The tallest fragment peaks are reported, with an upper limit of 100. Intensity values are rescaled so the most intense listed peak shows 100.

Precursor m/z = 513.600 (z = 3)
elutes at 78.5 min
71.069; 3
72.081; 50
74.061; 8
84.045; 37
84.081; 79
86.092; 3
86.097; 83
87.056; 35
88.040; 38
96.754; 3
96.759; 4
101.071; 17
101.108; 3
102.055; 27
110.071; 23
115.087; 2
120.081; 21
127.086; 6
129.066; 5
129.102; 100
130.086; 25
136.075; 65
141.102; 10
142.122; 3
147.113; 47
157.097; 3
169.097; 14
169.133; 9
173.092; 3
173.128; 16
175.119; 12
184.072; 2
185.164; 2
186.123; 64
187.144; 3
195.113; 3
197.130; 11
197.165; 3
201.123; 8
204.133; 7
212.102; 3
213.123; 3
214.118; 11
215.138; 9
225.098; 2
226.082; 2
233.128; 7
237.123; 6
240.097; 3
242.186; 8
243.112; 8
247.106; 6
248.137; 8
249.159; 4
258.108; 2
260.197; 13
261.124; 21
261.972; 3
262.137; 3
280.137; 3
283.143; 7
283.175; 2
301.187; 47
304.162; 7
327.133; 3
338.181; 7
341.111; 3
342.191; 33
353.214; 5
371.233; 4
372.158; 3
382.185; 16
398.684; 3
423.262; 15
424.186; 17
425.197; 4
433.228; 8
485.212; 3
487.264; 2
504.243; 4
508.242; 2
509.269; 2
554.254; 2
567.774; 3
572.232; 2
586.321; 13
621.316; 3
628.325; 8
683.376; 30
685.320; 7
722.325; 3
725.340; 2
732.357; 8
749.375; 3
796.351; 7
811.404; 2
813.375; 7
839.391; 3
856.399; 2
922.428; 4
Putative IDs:
* KLEQENNPYYIK, high
Modifications: none
Molecular formula: C70H107N17O22
Backbone bonds with an ion: 8 of 11
Source protein: AP-3 complex subunit delta (TRIADDRAFT_29995, B3S667)
Position in protein: 663-674
Precursor neutral mass: 1537.778 Da
Annotated peaks: y1++ = 74.061; imm(E-H2O) = 84.045; imm(K-NH3) = 84.081; imm(L/I) = 86.097; imm(N) = 87.056; imm(Q) = 101.071; a1 = 101.108; imm(E) = 102.055; y1-H2O = 129.102; y1-NH3 = 130.086; imm(Y) = 136.075; y1 = 147.113; b2 = 242.186; y2 = 260.197; y5++ = 342.191; b3-H2O = 353.214; b3 = 371.233; y3 = 423.262; internal PYY = 424.186; y4 = 586.321; b5 = 628.325; y5 = 683.376; b6-NH3 = 725.340; b7-NH3 = 839.391

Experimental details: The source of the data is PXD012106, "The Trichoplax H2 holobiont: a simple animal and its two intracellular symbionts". The biological source of the sample is Trichoplax sp. H2. The protease used was trypsin. Instrument = Q Exactive; fragmentation = HCD.